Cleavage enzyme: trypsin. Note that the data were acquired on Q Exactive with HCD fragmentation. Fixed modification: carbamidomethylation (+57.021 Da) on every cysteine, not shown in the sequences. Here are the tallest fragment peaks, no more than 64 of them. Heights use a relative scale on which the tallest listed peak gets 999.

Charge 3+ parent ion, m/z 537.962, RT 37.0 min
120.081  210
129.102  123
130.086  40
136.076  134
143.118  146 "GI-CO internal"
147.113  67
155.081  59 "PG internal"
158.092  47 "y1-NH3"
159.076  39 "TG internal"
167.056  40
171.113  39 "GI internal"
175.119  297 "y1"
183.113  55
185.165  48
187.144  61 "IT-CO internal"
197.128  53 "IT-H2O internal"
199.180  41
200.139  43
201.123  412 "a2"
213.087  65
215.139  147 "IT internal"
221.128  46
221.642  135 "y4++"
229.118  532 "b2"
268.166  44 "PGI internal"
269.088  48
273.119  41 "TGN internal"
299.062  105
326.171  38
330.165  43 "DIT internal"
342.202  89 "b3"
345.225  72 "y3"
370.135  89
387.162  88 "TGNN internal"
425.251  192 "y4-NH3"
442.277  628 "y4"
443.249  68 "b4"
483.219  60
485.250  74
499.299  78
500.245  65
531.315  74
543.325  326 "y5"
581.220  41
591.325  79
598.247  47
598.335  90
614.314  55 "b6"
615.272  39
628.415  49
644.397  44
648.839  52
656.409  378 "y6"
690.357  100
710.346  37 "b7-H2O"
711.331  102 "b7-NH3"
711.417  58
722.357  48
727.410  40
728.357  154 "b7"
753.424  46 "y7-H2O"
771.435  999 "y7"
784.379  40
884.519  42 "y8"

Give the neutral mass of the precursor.
1610.864 Da, which is the difference m/z − 1.00728 multiplied by 3.

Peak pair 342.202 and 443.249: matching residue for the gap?
Measured gap 101.047 versus residue mass 101.048: a match to threonine (T).

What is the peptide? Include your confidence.
1) VEITGNNIDITPGIR (confidence 99%)

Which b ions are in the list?
b2, b3, b4, b6 and b7.